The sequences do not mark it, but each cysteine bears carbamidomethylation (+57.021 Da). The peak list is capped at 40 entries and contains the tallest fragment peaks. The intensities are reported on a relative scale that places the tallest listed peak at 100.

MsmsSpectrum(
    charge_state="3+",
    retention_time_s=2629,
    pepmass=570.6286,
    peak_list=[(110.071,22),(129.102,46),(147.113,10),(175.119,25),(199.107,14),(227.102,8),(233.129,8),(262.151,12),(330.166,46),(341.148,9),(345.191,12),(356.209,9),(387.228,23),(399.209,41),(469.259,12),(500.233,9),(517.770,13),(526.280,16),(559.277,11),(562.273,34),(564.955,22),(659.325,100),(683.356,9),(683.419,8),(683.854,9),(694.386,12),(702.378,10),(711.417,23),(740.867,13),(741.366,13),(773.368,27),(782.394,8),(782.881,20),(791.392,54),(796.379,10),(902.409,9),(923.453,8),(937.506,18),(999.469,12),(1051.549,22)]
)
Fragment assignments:
ion	m/z
y1 +R	175.119
y2 +S	262.151
y3 +H	399.209
y4 +Y	562.273
y5 +P	659.325
y5++	330.166
y6 +N	773.368
y7 +E	902.409
y8 +P	999.469
y8++	500.233
y11++ +RPL	683.356
y12++ +D	740.867
y13++ +T	791.392
b6	711.417
b6++	356.209
b8 +PE	937.506
b8++	469.259
b9 +N	1051.549
b9++	526.280
y13-NH3++	782.881
b6-NH3	694.386
b9-NH3++	517.770
a6	683.419
p-NH3+++	564.955
internal PE-CO	199.107
internal PE	227.102
internal PEN	341.148
imm. H	110.071
y11++ M+1	683.854
y12++ M+1	741.366
Putative peptide: KTDRPLPENPYHSR
Confidence in the match: very high
Formula: C74H116N24O23
Precursor error: -0.3 ppm
Explained intensity: 81%
Bond coverage: 11 of 13
Protein: NADH dehydrogenase [ubiquinone] 1 alpha subcomplex subunit 8 (Ndufa8, Q9DCJ5)
Organism: Mus musculus
Measured neutral mass: 1708.864 Da
Termini: one end was not made by the enzyme

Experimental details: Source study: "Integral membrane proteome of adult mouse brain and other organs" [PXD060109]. The sample was sourced from Mus musculus. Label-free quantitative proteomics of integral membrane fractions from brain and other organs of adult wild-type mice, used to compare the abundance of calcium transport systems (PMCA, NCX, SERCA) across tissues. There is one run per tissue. Experimental condition: genotype: wild type; material: heart; extract: integral membrane fraction (carbonate-extracted); time: adult. Digestion was done with trypsin.